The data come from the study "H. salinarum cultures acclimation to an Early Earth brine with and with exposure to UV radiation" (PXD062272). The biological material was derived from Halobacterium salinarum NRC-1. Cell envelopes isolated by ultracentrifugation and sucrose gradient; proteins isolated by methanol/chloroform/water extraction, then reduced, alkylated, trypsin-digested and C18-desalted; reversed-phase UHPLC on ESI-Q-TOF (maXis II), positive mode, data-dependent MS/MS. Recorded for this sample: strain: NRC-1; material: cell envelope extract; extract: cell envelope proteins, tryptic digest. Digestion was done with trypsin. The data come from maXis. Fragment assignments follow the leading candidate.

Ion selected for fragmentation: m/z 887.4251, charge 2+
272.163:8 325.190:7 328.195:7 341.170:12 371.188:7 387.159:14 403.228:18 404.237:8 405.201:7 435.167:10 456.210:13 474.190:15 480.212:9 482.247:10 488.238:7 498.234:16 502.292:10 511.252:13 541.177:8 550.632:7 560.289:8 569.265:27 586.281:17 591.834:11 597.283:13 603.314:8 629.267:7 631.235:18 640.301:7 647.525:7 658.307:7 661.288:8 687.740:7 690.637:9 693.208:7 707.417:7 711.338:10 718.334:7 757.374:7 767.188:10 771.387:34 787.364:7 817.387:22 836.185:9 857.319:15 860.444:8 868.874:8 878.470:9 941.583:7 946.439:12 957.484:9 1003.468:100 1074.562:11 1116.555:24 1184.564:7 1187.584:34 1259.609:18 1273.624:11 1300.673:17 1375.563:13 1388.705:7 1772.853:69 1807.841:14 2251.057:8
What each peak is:
403.228: y3+
603.314: y5+
718.334: y6+
946.439: y8+
1003.468: y9+
1116.555: y10+
1187.584: y11+
1300.673: y12+
474.190: b5+
658.307: b7+
771.387: b8+
586.281: y5-NH3+
569.265: b6-H2O+
640.301: b7-H2O+
Match: AEDASIAIGEVDAEVER
How sure: 0.99
PTMs: none
Molecular formula: C73H120N20O31
Intensity explained: 37%
Protein: Transducer protein MpcT (mpcT, B0R367)
Residues: 435-451
Protein's organism: Halobacterium salinarum
Residues the ladder does not order: A1-S5, E10-V11, A13-E14, V15-R17